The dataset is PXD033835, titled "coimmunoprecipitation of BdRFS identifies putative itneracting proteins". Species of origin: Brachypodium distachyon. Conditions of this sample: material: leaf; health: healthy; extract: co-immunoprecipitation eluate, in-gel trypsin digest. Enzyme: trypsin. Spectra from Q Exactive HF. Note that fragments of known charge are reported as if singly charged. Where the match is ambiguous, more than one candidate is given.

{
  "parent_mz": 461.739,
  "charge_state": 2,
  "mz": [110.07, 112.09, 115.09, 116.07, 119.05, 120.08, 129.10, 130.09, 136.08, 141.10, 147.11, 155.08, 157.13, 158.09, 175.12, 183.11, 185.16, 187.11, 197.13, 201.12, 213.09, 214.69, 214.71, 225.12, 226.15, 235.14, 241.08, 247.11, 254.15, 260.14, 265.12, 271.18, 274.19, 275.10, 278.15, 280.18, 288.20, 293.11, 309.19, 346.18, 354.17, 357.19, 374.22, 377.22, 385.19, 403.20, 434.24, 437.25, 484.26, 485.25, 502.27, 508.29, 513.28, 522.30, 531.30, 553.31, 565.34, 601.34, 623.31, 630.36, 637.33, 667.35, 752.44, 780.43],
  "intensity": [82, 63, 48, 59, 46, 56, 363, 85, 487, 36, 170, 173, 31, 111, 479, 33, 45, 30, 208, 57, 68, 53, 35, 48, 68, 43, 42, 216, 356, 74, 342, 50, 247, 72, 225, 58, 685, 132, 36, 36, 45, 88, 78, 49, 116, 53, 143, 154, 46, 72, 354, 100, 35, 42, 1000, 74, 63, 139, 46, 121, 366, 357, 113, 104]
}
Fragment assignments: y1-H2O+ (129.10), y1-NH3+ (130.09), imm Y (136.08), y1+ (147.11), int VPG (254.15), y2-H2O+ (260.14), a2+ (265.12), b2-H2O+ (275.10), y2+ (278.15), b2+ (293.11), y3+ (377.22), int PGVM (385.19), y4+ (434.24), y5+ (531.30), y6+ (630.36)
Putative peptide: EYVPGVMK, 99%
Calculated mass: 921.4630 Da
From protein: Elongation factor G, chloroplastic (LOC100820968, A0A0Q3E7E5)
Neutral mass: 921.463 Da
Order taken from the database: E1-Y2